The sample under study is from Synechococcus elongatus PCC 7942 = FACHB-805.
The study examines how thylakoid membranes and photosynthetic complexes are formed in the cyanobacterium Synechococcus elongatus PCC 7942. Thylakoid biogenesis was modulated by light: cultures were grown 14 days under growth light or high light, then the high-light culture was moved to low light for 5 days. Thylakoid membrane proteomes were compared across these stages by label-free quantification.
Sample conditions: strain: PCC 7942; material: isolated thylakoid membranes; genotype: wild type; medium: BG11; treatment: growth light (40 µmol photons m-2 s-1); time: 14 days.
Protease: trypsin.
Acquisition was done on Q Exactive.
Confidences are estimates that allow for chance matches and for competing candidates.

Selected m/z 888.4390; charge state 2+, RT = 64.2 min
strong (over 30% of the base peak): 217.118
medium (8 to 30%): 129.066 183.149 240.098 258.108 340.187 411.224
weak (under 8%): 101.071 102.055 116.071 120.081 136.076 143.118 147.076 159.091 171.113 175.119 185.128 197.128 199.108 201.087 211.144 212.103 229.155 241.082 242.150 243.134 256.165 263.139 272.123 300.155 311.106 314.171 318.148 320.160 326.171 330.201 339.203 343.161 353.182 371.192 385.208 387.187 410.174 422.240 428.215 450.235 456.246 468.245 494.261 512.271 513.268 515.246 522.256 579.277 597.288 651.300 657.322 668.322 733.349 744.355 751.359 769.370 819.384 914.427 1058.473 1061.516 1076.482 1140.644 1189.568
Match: EQPIEATYSGLEQIPT
Assignment confidence: firm
Modifications: none | Theoretical neutral mass: 1774.8625 Da | Backbone bonds with an ion: 9 of 15 | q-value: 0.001 | Cleavage: one end was not made by the enzyme | Residues whose order the peaks leave open: E1-Q2, P3-I4, Y8-G10, E12-Q13, P15-T16
Annotation:
101.071,Imm-Q
102.055,a1
136.076,Imm-Y
143.118,internal GL-28
171.113,internal GL
183.149,internal PI-28
199.108,y2-18
201.087,internal EA
211.144,internal PI
217.118,y2
240.098,b2-18
241.082,b2-17
242.150,internal QI
243.134,internal IE
258.108,b2
300.155,internal GLE
314.171,internal IEA
330.201,y3
339.203,internal QPI
340.187,internal PIE
353.182,internal LEQ-18
371.192,internal LEQ
387.187,internal SGLE
411.224,internal PIEA
428.215,internal GLEQ
450.235,b4-18
468.245,b4
512.271,internal PIEAT
579.277,b5-18
597.288,b5
651.300,b6-17
668.322,b6
751.359,b7-18
769.370,b7
914.427,b8-18
1058.473,b10-18
1076.482,b10
1189.568,b11